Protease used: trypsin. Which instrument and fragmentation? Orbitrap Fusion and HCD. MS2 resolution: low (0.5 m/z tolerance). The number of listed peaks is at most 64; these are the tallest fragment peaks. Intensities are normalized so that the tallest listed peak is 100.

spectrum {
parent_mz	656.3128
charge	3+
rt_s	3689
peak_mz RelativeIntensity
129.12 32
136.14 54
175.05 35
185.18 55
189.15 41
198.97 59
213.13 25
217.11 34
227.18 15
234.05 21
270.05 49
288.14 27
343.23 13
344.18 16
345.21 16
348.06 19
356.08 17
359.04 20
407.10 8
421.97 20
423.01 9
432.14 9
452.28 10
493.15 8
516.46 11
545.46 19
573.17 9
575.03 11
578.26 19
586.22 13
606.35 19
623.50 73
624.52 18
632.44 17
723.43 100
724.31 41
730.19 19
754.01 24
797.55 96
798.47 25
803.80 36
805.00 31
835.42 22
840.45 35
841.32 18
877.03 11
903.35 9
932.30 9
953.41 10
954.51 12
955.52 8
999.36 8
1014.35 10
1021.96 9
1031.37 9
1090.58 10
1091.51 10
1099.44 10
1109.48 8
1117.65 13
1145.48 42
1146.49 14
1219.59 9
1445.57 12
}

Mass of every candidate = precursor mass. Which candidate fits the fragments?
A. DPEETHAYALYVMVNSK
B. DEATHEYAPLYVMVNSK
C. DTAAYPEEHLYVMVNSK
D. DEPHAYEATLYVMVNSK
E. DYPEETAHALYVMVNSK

Choice C (DTAAYPEEHLYVMVNSK). b and y ions matched to peaks: 8 for A, 7 for B, 17 for C, 8 for D and 7 for E.

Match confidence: 99%
Assignments: y1-H2O (129.12) | Y immonium (136.14) | a2 (189.15) | b2 (217.11) | y2 (234.05) | b3-H2O (270.05) | b3 (288.14) | y3 (348.06) | b4 (359.04) | y5 (578.26) | y12++ (723.43) | y7 (840.45) | y7 isotope (841.32) | y8 (953.41) | b9 (1014.35) | y9 (1090.58) | b10-H2O (1109.48) | y10 (1219.59)